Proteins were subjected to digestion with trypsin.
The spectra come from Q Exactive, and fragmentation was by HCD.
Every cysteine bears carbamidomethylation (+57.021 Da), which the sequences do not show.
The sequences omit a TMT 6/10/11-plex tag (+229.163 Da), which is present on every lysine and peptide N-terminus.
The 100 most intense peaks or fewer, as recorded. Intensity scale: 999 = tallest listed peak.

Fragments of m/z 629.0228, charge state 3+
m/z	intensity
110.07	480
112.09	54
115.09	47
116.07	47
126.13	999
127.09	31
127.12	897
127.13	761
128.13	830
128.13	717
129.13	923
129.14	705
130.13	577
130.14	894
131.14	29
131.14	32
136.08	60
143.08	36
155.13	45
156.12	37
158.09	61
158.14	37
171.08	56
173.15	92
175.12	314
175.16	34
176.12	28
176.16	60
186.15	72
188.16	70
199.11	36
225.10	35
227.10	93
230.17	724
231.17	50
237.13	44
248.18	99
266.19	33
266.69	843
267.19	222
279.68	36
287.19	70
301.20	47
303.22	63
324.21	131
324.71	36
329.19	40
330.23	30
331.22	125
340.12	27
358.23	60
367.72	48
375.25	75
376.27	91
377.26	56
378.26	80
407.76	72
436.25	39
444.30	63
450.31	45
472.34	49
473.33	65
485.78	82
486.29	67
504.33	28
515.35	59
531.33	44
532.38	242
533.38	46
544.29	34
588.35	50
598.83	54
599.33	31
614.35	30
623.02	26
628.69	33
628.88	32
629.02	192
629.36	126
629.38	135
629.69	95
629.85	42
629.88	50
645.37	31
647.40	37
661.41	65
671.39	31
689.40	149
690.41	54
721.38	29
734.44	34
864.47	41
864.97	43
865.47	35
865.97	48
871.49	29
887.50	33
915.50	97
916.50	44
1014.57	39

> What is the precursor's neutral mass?
Take the m/z, subtract 1.00728, multiply what remains by 3, and you get 1884.047 Da.

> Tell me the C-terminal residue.
Arginine, R.

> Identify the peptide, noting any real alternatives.
#1 TLSGTPEVHSN[Deamidated]KR (very high)

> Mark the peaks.
175.12 (y1); 532.38 (y2); 266.69 (y2++); 647.40 (y3); 324.21 (y3++); 734.44 (y4); 367.72 (y4++); 871.49 (y5); 436.25 (y5++); 485.78 (y6++); 598.83 (y8++); 721.38 (y11++); 331.22 (b1); 444.30 (b2); 531.33 (b3); 588.35 (b4); 689.40 (b5); 915.50 (b7); 1014.57 (b8); 158.09 (y1-NH3); 515.35 (y2-NH3); 671.39 (b5-H2O); 303.22 (a1); 661.41 (a5); 887.50 (a7); 623.02 (prec-H2O+++); 629.02 (prec+++); 199.11 (internal-TP); 225.10 (internal-HS); 227.10 (internal-PE); 237.13 (internal-VH); 340.12 (internal-HSN[Deamidated]); 110.07 (Imm-H); 112.09 (Imm-R-NH3); 230.17 (cleaved tag); 126.13 (reporter ion); 127.12 (reporter ion); 127.13 (reporter ion); 128.13 (reporter ion); 128.13 (reporter ion); 129.13 (reporter ion); 129.14 (reporter ion); 130.13 (reporter ion); 130.14 (reporter ion); 131.14 (reporter ion); 131.14 (reporter ion); 176.12 (y1 isotope); 231.17 (cleaved tag isotope); 267.19 (y2++ isotope); 324.71 (y3++ isotope); 486.29 (y6++ isotope); 533.38 (y2 isotope); 599.33 (y8++ isotope); 629.36 (prec+++ isotope); 629.69 (prec+++ 2nd isotope); 690.41 (b5 isotope); 916.50 (b7 isotope)

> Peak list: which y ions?
y1, y2, y3, y4, y5, y6, y8 and y11.